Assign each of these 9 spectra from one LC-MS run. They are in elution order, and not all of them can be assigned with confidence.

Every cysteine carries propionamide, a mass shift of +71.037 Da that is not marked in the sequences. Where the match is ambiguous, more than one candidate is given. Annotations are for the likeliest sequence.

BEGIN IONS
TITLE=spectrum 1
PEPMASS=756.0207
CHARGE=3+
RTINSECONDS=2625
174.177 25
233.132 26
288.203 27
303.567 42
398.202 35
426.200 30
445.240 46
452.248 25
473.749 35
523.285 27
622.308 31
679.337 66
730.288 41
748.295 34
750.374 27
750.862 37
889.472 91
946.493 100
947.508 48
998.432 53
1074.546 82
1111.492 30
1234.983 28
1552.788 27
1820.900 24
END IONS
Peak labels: y6 (622.31) | y7 (679.34) | y9 (889.47) | y9^2 (445.24) | y10 (946.49) | y10^2 (473.75) | y12 (1074.55) | y17^2 (750.37) | b8-18 (748.30) | int(PGDGV) (426.20)
Putative peptide: TTCSSGSAPGDGVGAGPLGSSSSVR isolated at M+1 (90%)
Measured neutral mass: 2265.040 Da (M+1 peak) | Residues whose order the peaks leave open: T1-A8, P9-V13, G14-A15, P17-L18, S20-R25

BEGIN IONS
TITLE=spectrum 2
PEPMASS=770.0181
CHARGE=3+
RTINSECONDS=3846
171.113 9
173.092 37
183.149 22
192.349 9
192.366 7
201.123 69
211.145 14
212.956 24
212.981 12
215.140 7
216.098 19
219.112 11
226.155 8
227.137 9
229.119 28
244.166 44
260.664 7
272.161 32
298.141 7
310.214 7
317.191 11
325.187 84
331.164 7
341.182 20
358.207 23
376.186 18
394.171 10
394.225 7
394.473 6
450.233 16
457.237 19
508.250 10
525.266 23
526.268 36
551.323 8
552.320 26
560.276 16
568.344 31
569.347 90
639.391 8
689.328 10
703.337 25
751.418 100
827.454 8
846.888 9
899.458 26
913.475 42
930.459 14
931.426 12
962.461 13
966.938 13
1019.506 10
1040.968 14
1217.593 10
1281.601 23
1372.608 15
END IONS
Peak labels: y3 (317.19) | y5 (560.28) | y6 (703.34) | y8 (913.48) | y8^2 (457.24) | y12 (1372.61) | y16^2 (931.43) | y17^2 (966.94) | b2 (229.12) | b3 (376.19) | a2 (201.12) | int(DKS) (331.16)
Putative peptide: DIFAMDDKSENEPIE[+14.0157]NEAAR (35%)
Measured neutral mass: 2307.032 Da

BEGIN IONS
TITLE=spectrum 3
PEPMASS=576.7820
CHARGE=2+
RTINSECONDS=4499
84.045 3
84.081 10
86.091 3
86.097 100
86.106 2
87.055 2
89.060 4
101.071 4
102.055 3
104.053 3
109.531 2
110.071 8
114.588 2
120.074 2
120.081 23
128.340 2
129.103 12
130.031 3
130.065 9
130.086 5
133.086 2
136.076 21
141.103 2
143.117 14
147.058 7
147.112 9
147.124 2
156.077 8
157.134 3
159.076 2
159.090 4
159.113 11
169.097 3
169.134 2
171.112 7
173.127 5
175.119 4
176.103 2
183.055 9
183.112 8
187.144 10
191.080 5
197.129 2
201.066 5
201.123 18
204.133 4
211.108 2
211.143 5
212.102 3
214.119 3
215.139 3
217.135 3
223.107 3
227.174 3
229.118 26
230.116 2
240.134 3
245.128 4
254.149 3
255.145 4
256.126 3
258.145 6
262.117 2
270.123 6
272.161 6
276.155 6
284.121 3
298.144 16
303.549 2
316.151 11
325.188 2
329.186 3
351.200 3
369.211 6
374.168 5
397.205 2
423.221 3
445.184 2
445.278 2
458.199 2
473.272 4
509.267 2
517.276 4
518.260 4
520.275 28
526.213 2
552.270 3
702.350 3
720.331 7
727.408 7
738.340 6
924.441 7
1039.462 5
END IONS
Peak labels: y1 (147.11) | y2 (276.16) | y3 (423.22) | y4 (520.28) | y5 (738.34) | y7 (924.44) | y8 (1039.46) | b2 (229.12) | b3 (316.15) | y1-18 (129.10) | y1-17 (130.09) | y2-18 (258.15) | y5-18 (720.33) | b2-18 (211.11) | b3-18 (298.14) | b4-18 (397.21) | a2 (201.12) | int(PF) (245.13) | int(PFE) (374.17) | imm. E-18 (84.05) | imm. K-17 (84.08) | imm. L/I (86.10) | imm. E (102.06) | imm. F (120.08) | imm. W (159.09)
Putative peptide: IDSVW[+31.9898]PFEK (90%)
Measured neutral mass: 1151.549 Da | Residues whose order the peaks leave open: none

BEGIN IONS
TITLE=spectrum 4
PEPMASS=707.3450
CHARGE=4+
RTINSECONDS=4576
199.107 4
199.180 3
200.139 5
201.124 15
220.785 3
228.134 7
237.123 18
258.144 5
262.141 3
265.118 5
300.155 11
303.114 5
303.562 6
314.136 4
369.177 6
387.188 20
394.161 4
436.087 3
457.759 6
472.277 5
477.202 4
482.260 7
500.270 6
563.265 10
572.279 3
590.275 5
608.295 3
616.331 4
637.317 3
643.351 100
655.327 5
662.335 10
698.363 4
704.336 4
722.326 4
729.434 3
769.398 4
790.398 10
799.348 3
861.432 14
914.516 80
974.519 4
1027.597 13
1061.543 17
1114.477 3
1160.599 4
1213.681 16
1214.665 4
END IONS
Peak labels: y2 (262.14) | y5 (563.27) | y6 (662.34) | y7 (790.40) | y8 (861.43) | y9 (974.52) | y10 (1061.54) | y11 (1160.60) | b2 (265.12) | b3 (394.16) | b5 (608.30) | b6 (722.33) | y7-17^2 (387.19) | b4-18 (477.20) | b5-18 (590.28) | b6-18 (704.34) | a2 (237.12) | int(PTD) (314.14)
Putative peptide: TYETINPTDGSALCQVSLAQVSDVDK isolated at M+1 (90%)
Measured neutral mass: 2825.351 Da (M+1 peak) | Residues whose order the peaks leave open: T1-Y2, T4-I5, P7-Q15, S22-V24, D25-K26

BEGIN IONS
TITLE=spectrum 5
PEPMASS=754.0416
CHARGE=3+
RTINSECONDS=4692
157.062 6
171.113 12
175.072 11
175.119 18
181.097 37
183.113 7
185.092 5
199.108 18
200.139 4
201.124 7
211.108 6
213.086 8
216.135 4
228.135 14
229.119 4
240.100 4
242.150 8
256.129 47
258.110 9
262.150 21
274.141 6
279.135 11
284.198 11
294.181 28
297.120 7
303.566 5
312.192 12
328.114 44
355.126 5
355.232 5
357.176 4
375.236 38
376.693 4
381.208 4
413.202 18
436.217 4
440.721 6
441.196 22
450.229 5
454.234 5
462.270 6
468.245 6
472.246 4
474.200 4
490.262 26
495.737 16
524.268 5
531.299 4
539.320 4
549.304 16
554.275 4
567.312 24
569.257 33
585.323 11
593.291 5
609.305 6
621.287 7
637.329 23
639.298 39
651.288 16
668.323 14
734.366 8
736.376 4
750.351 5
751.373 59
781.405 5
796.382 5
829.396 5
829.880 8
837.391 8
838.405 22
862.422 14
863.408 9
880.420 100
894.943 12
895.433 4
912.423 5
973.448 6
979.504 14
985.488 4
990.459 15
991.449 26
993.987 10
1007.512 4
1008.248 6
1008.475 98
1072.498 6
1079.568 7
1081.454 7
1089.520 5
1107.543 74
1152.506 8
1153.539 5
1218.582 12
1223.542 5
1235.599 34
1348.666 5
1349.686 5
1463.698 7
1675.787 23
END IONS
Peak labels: y1 (175.12) | y2 (262.15) | y3 (375.24) | y4 (490.26) | y5 (637.33) | y6 (751.37) | y7 (880.42) | y8 (1008.48) | y9 (1107.54) | y9^2 (554.28) | y10 (1235.60) | y11 (1348.67) | y12 (1463.70) | y14 (1675.79) | y14^2 (838.41) | y15^2 (894.94) | y17^2 (993.99) | b2 (175.07) | b3 (274.14) | b5 (472.25) | b6 (585.32) | b9 (912.42) | y8-18 (990.46) | y8-17 (991.45) | y8-18^2 (495.74) | y9-18 (1089.52) | y10-17 (1218.58) | y10-18^2 (609.31) | y14-18^2 (829.40) | y14-17^2 (829.88) | y17-17^2 (985.49) | b2-18 (157.06) | b3-18 (256.13) | b5-18 (454.23) | b6-18 (567.31) | b10-18 (1007.51) | int(PT-28) (171.11) | int(PT-18) (181.10) | int(LS-18) (183.11) | int(PD-28) (185.09) | int(PT) (199.11) | int(QV-28) (200.14) | int(LS) (201.12) | int(PD) (213.09) | int(QV) (228.14) | int(DI) (229.12) | int(QE-18) (240.10) | int(IQ) (242.15) | int(QE) (258.11) | int(PTL-18) (294.18) | int(PTL) (312.19) | int(PDD) (328.11) | int(DIQ) (357.18) | int(LPDD) (441.20) | int(PTLPD) (524.27) | int(PDDIQ) (569.26) | int(PTLPDD) (639.30) | int(PDDIQV) (668.32)
Putative peptide: SSVPTLPDDIQVQENFDLSR (99%)
Measured neutral mass: 2259.103 Da | Residues whose order the peaks leave open: P4-T5, P7-D8

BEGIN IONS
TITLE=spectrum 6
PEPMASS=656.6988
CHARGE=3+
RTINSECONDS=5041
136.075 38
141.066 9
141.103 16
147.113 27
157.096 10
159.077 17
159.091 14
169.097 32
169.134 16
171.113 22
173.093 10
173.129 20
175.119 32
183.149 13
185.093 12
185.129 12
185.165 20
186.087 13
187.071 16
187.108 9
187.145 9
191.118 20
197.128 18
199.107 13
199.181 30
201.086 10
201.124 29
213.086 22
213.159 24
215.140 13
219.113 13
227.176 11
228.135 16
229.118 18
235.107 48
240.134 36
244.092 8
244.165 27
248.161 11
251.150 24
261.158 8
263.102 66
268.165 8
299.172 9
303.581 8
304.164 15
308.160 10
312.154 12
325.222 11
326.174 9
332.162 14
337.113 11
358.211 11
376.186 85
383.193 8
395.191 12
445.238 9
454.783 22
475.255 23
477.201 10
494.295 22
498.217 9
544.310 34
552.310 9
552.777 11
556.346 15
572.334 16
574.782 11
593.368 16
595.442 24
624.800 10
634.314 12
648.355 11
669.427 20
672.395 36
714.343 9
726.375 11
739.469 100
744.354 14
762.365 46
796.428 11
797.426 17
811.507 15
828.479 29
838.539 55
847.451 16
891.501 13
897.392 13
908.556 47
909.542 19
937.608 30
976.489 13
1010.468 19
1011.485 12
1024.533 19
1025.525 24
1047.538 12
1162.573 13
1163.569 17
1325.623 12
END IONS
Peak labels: y1 (147.11) | y2 (244.17) | y3 (358.21) | y5 (556.35) | y6 (669.43) | y8 (811.51) | y9 (908.56) | y9^2 (454.78) | b2 (332.16) | b3 (445.24) | b6 (762.37) | b6-18 (744.35) | a2 (304.16) | imm. W (159.09)
Putative peptide: W[+31.9898]LISTELGQPAAIVVNPK (85%)
Measured neutral mass: 1967.075 Da | Residues whose order the peaks leave open: W1-L2, S4-E6, L7-Q9

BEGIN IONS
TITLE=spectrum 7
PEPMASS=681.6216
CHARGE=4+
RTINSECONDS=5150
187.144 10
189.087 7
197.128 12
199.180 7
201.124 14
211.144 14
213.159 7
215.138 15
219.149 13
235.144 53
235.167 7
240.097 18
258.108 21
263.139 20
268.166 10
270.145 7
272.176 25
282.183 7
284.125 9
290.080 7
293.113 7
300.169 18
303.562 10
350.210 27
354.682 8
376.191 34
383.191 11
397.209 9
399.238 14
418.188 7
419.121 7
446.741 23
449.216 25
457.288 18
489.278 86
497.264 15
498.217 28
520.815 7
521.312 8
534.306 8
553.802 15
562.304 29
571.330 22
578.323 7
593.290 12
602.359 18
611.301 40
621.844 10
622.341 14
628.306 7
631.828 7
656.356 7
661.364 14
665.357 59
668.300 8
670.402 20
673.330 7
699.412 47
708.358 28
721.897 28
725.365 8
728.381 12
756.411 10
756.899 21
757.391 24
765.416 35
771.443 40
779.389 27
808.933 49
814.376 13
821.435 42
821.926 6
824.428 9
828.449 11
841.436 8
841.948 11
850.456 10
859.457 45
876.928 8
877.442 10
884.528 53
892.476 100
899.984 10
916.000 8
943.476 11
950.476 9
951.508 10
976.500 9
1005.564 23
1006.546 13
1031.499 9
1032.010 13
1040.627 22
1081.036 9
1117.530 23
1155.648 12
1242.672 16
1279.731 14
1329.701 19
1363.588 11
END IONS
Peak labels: y4 (457.29) | y5 (571.33) | y6 (670.40) | y7 (771.44) | y8 (884.53) | y10 (1040.63) | y10^2 (520.82) | y11 (1155.65) | y11^2 (578.32) | y12 (1242.67) | y12^2 (621.84) | y13 (1329.70) | y13^2 (665.36) | y14^2 (721.90) | y15^2 (765.42) | y16^2 (808.93) | y17^2 (859.46) | y18^2 (916.00) | y19^2 (951.51) | b2 (211.14) | b3 (282.18) | b4 (397.21) | b6 (611.30) | b7 (708.36) | b8 (821.44) | b9 (892.48) | b10 (1005.56) | y13-18^2 (656.36) | y15-18^2 (756.41) | y15-17^2 (756.90) | y17-18^2 (850.46) | b6-18 (593.29) | int(IT-28) (187.14) | int(TS) (189.09) | int(IT-18) (197.13) | int(SL) (201.12) | int(VL) (213.16) | int(IT) (215.14) | int(PAD) (284.13) | int(PADV) (383.19) | int(PADVD) (498.22) | y10^2 iso1 (521.31) | y12^2 iso1 (622.34)
Putative peptide: IPADVDPLAITSSLSSDGVLTVNGPRK isolated at M+1 (98%)
Measured neutral mass: 2722.457 Da (M+1 peak) | Residues whose order the peaks leave open: I1-P2, V5-D6, G18-V19, G24-K27

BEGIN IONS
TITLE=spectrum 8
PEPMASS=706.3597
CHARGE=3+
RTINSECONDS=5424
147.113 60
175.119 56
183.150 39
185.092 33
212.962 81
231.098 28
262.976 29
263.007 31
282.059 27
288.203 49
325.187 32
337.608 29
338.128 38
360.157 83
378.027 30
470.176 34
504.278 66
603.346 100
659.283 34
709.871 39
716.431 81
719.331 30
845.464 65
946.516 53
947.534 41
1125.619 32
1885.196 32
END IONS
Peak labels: y1 (175.12) | y2 (288.20) | y4 (504.28) | y5 (603.35) | y6 (716.43) | y7 (845.46) | y8 (946.52) | y12^2 (709.87) | b5-18 (470.18) | int(PS) (185.09) | int(TE) (231.10) | int(PFD) (360.16)
Putative peptide: GDPSMPLPFDLTEIVSELR isolated at M+1 (90%)
Measured neutral mass: 2116.057 Da (M+1 peak) | Residues whose order the peaks leave open: G1-L7, P8-L11, S16-E17

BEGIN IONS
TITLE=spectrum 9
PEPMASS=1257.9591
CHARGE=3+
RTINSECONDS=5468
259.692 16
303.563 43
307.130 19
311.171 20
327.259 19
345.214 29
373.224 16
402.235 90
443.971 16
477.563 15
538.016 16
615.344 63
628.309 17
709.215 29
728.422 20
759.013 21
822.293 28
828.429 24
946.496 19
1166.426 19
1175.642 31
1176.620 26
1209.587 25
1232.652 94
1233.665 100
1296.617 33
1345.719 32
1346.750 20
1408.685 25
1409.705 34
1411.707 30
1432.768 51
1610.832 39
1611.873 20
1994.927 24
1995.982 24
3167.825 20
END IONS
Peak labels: y3 (345.21) | y4 (402.24) | y6 (615.34) | y7 (728.42) | y11 (1175.64) | y12 (1232.65) | y14 (1432.77) | b6 (709.22) | b7 (822.29) | b10 (1166.43) | y12 iso1 (1233.67)
Putative peptide: DMEM[+15.9949]ADITNESTIISELVQTVSLGGNYLLNVGPTK isolated at M+3 (50%); DM[+15.9949]EMADITNESTIISELVQTVSLGGNYLLNVGPTK isolated at M+3 (40%)
These differ only in where the modification sits.
Measured neutral mass: 3770.855 Da (M+3 peak)

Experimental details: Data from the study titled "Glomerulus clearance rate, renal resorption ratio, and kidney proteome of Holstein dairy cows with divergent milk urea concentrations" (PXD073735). Sample from Bos taurus. Sample details: strain: German Holstein; material: kidney cortex and medulla; medium: total mixed ration, 15% crude protein. Peptides were generated by digestion with trypsin. MS used: Q Exactive HF.